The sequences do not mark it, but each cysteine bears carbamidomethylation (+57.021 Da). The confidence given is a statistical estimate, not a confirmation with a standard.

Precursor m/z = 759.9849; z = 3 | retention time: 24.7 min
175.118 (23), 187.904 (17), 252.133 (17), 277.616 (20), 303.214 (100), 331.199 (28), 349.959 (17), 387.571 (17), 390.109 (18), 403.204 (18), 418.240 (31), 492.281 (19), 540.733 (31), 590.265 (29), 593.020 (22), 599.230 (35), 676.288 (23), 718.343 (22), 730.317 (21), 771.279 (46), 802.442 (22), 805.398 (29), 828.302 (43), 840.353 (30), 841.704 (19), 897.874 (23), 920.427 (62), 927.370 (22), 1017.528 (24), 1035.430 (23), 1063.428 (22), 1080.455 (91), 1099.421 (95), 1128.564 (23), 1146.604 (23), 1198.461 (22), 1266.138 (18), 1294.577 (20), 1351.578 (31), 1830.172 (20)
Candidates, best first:
1) (pyro)-QEDKDGDGVGDVCDNCIDKR, probability 0.99
Formula: C88H140N28O39S2; Mass error: +2.4 ppm; Explained intensity: 66%; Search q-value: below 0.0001; Source protein: YD repeat protein (Fjoh_0606, A5FMC0); Position in protein: 3160-3179; Species: Flavobacterium johnsoniae; Neutral mass: 2276.933 Da
Assignments: 175.118 y(1), 303.214 y(2), 390.109 int(CDN), 403.204 y(6)(2+), 418.240 y(3), 540.733 y(8)(2+), 590.265 y(9)(2+), 599.230 b(5), 676.288 y(11)(2+), 771.279 b(7), 805.398 y(6), 828.302 b(8), 840.353 y(15)(2+), 897.874 y(16)(2+), 920.427 y(7), 927.370 b(9), 1063.428 y(8)-17, 1080.455 y(8), 1099.421 b(11), 1351.578 y(11)

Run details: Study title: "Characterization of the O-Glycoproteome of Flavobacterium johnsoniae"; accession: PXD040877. Sample species: Flavobacterium johnsoniae UW101. The peptides come from proteins digested with trypsin. Acquisition instrument: Orbitrap Fusion Lumos.